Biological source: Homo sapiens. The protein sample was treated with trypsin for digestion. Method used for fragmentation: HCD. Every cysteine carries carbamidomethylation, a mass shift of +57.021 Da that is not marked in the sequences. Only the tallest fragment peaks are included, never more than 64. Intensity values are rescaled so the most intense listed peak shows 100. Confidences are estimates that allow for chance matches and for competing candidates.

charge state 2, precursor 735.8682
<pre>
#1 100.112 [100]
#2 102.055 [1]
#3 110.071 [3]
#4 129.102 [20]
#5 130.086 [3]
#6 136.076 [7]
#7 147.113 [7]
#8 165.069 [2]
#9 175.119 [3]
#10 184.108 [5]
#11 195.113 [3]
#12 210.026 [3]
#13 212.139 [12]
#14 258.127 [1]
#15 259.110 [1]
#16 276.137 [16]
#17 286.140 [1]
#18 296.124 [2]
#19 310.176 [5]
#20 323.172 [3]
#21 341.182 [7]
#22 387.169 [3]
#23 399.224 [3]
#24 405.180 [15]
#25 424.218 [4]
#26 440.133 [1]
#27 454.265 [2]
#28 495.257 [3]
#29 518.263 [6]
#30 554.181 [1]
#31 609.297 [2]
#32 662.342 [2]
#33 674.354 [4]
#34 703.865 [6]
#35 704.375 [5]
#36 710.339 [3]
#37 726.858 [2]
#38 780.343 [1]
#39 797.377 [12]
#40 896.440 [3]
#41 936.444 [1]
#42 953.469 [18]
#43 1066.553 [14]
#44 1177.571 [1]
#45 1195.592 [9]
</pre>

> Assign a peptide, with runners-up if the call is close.
M(ox)KELGVSTNANYK
Certainty: firm, 99%

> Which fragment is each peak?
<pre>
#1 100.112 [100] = none
#2 102.055 [1] = imm E
#3 110.071 [3] = none
#4 129.102 [20] = y1-H2O
#5 130.086 [3] = y1-NH3
#6 136.076 [7] = imm Y
#7 147.113 [7] = y1
#8 165.069 [2] = none
#9 175.119 [3] = none
#10 184.108 [5] = none
#11 195.113 [3] = none
#12 210.026 [3] = none
#13 212.139 [12] = b2-CH4SO
#14 258.127 [1] = b2-H2O
#15 259.110 [1] = b2-NH3
#16 276.137 [16] = b2
#17 286.140 [1] = none
#18 296.124 [2] = none
#19 310.176 [5] = y2
#20 323.172 [3] = none
#21 341.182 [7] = b3-CH4SO
#22 387.169 [3] = b3-H2O
#23 399.224 [3] = internal-ELGV
#24 405.180 [15] = b3
#25 424.218 [4] = y3
#26 440.133 [1] = none
#27 454.265 [2] = b4-CH4SO
#28 495.257 [3] = y4
#29 518.263 [6] = b4
#30 554.181 [1] = none
#31 609.297 [2] = y5
#32 662.342 [2] = y12^2
#33 674.354 [4] = b6
#34 703.865 [6] = prec-CH4SO^2
#35 704.375 [5] = none
#36 710.339 [3] = y6
#37 726.858 [2] = prec-H2O^2
#38 780.343 [1] = none
#39 797.377 [12] = y7
#40 896.440 [3] = y8
#41 936.444 [1] = y9-NH3
#42 953.469 [18] = y9
#43 1066.553 [14] = y10
#44 1177.571 [1] = none
#45 1195.592 [9] = y11
</pre>

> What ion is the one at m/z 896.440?
The m/z 896.440 peak is y8, meaning the last 8 residues (VSTNANYK), charge 1+.

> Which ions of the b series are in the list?
b2, b3, b4 and b6.

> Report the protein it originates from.
Ubiquitin-like domain-containing CTD phosphatase 1 (UBLCP1, Q8WVY7), residues 194 to 206.